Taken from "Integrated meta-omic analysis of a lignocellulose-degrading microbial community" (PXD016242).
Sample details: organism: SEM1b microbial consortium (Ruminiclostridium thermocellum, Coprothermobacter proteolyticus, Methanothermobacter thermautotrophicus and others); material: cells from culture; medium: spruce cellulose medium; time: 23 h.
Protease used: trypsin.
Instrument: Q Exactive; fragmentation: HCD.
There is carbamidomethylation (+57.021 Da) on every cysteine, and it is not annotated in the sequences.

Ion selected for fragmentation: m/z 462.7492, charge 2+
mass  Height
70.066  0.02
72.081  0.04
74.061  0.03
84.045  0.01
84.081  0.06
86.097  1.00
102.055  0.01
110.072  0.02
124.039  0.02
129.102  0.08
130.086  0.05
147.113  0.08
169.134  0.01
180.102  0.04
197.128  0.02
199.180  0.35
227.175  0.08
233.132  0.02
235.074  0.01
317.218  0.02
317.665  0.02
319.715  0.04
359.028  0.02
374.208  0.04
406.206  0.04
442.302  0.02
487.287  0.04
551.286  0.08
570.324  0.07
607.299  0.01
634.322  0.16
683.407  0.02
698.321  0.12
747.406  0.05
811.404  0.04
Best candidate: LLM[+15.9949]SM[+15.9949]GLK
Confidence: 99%
Could also be: none
Modified residues: oxidation on M3 and oxidation on M5
Calculated monoisotopic mass: 923.4820 Da
Intensity explained: 84%
Bond coverage: 5 of 7
Order taken from the database: S4-M5, G6-L7
Annotation:
  84.081 immonium K-NH3
  86.097 immonium L/I
  129.102 y1-H2O
  130.086 y1-NH3
  147.113 y1
  199.180 a2
  227.175 b2
  235.074 internal M[+15.9949]S
  317.218 y3
  374.208 b3
  406.206 y7²⁺
  487.287 y5-CH4SO
  551.286 y5
  634.322 y6-CH4SO
  698.321 y6
  747.406 y7-CH4SO
  811.404 y7